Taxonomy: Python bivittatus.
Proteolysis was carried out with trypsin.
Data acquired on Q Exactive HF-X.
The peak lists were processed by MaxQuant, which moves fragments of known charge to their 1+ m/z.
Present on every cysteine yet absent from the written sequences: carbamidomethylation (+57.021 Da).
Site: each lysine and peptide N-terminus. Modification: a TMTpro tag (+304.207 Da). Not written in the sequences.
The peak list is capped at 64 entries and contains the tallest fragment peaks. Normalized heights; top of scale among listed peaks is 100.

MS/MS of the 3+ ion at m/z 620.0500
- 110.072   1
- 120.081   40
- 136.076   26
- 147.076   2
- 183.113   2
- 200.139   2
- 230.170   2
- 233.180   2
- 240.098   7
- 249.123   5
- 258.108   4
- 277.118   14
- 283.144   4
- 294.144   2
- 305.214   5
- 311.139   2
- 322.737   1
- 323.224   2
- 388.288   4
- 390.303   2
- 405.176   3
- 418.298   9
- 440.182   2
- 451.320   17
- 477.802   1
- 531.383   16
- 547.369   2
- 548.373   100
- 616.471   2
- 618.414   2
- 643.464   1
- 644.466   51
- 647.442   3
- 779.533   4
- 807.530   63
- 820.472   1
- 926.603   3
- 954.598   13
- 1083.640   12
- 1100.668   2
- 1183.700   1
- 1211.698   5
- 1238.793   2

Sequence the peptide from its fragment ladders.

The precursor at m/z 620.0500 with charge 3+ has a neutral mass of 1857.128 Da.

From a start of water plus a proton (19.018), the y ions read from the C-terminal end:
y1 451.320: +432.302 = K(+304.21)
y2 548.373: +97.053 = P
y3 647.442: +99.069 = V
Intact peptide (MH+) less the final y ion: 1210.69 = a gap of unknown composition

b series, N-terminal residue first, counted from a proton (1.007):
b1 418.298: +417.291 = L/I with the terminal +304.21
b2 531.383: +113.085 = L/I
b3 644.466: +113.083 = L/I
b4 807.530: +163.064 = Y
b5 954.598: +147.068 = F
b6 1083.640: +129.042 = E
b7 1211.698: +128.058 = Q
(MH+ - H2O) less the final b ion: 628.43 = a gap of unknown composition

Assigned peptide LLLYFEQVPK, theoretical mass 1857.126 Da. Caveat: nothing in these steps tells L from I.

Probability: 99%
Peaks accounted for:
| m/z | ion |
|---|---|
| 120.081 | Imm-F |
| 136.076 | Imm-Y |
| 240.098 | int EQ-H2O |
| 249.123 | int FE-CO |
| 258.108 | int EQ |
| 277.118 | int FE |
| 283.144 | int YF-CO |
| 305.214 | intact tag |
| 311.139 | int YF |
| 390.303 | a1 |
| 405.176 | int FEQ |
| 418.298 | b1 |
| 440.182 | int YFE |
| 451.320 | y1 |
| 531.383 | b2 |
| 548.373 | y2 |
| 616.471 | a3 |
| 644.466 | b3 |
| 647.442 | y3 |
| 779.533 | a4 |
| 807.530 | b4 |
| 926.603 | a5 |
| 954.598 | b5 |
| 1083.640 | b6 |
| 1183.700 | a7 |
| 1211.698 | b7 |